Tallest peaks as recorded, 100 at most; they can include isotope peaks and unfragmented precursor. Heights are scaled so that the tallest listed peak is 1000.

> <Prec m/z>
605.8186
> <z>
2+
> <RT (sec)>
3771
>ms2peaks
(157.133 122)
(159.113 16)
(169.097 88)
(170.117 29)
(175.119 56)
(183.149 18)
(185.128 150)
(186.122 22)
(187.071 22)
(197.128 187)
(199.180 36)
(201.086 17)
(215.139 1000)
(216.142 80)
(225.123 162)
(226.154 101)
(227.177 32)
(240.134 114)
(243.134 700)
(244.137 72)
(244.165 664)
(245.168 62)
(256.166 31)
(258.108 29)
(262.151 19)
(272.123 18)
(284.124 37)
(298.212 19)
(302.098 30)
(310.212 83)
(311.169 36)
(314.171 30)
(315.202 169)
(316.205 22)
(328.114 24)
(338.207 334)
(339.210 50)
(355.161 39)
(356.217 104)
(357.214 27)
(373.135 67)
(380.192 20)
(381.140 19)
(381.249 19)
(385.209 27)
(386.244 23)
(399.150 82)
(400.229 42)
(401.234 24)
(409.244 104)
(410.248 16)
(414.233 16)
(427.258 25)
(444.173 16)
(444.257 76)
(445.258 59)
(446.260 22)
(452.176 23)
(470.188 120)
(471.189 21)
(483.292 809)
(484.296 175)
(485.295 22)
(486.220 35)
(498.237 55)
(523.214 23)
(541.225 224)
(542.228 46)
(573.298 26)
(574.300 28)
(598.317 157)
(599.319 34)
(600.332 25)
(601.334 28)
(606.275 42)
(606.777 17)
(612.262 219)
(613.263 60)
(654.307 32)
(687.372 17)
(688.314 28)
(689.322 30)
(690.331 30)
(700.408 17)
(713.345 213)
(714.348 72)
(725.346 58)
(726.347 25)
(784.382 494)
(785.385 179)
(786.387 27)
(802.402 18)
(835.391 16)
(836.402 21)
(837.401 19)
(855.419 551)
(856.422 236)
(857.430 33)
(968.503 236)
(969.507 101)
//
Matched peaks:
mz,ion
244.165,y2+
315.202,y3+
386.244,y4+
483.292,y5+
598.317,y6+
713.345,y7+
784.382,y8+
855.419,y9+
968.503,y10+
243.134,b2+
356.217,b3+
427.258,b4+
226.154,y2-H2O+
225.123,b2-H2O+
338.207,b3-H2O+
409.244,b4-H2O+
215.139,a2+
157.133,LA-CO internal
169.097,PA internal
185.128,LA internal
187.071,AD internal
199.180,LL-CO internal
227.177,LL internal
240.134,PAA internal
256.166,LAA internal
258.108,AAD internal
284.124,DPA internal
298.212,LLA internal
302.098,ADD internal
328.114,DDP internal
355.161,DPAA internal
373.135,AADD internal
399.150,ADDP internal
216.142,a2+ M+1
244.137,b2+ M+1
245.168,y2+ M+1
316.205,y3+ M+1
339.210,b3-H2O+ M+1
410.248,b4-H2O+ M+1
484.296,y5+ M+1
485.295,y5+ M+2
599.319,y6+ M+1
714.348,y7+ M+1
785.385,y8+ M+1
786.387,y8+ M+2
856.422,y9+ M+1
857.430,y9+ M+2
969.507,y10+ M+1
Match: ELLAADDPAAPK
Confidence: confident, 99%
Also possible: n/a
Modifications: none
Molecular formula: C53H87N13O19
Bond coverage: 9 of 11
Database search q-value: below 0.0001
Protein's organism: Ruegeria pomeroyi
Residues the ladder does not order: E1-L2, P11-K12

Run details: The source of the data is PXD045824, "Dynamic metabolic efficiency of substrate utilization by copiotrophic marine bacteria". The study covers Alteromonas macleodii and Ruegeria pomeroyi DSS-3. Sample details: strain: DSS-3; material: cells; medium: acetate. Enzymatic digestion was performed using trypsin. The spectra were recorded on Orbitrap Fusion.